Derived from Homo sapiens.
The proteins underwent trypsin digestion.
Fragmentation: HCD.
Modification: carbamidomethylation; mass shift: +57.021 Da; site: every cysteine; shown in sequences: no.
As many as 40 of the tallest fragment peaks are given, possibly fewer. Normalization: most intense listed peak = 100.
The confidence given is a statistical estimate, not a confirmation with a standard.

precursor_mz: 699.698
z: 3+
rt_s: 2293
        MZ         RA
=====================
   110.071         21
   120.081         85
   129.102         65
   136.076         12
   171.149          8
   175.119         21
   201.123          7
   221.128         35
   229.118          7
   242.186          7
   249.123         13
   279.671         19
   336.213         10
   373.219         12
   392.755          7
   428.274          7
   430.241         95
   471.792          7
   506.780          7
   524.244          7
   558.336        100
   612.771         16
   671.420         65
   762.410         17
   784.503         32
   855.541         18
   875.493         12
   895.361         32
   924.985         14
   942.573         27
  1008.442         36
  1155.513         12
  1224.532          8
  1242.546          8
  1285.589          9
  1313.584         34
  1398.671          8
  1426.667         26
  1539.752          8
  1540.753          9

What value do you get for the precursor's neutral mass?
With 1.00728 as the proton mass, (m/z − 1.00728) × 3 = 2096.072 Da.

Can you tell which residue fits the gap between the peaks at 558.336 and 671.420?
The gap amounts to 113.084; the matching residue is leucine or isoleucine (L/I) at residue mass 113.084.

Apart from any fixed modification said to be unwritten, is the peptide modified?
Nope.

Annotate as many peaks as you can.
175.12 y1 | 373.22 y3 | 430.24 y4 | 558.34 y5 | 279.67 y5^2 | 671.42 y6 | 336.21 y6^2 | 784.50 y7 | 392.76 y7^2 | 855.54 y8 | 428.27 y8^2 | 942.57 y9 | 471.79 y9^2 | 924.99 y16^2 | 249.12 b2 | 895.36 b7 | 1008.44 b8 | 1155.51 b9 | 1242.55 b10 | 1313.58 b11 | 1426.67 b12 | 1539.75 b13 | 1224.53 b10-H2O | 612.77 b10-H2O^2 | 221.13 a2 | 1285.59 a11 | 1398.67 a12 | 201.12 internal DL-CO | 229.12 internal DL | 242.19 internal IK | 120.08 imm(F) | 1540.75 b13+i

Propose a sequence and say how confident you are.
TFEDRMDLFSALIKGPTR (0.99)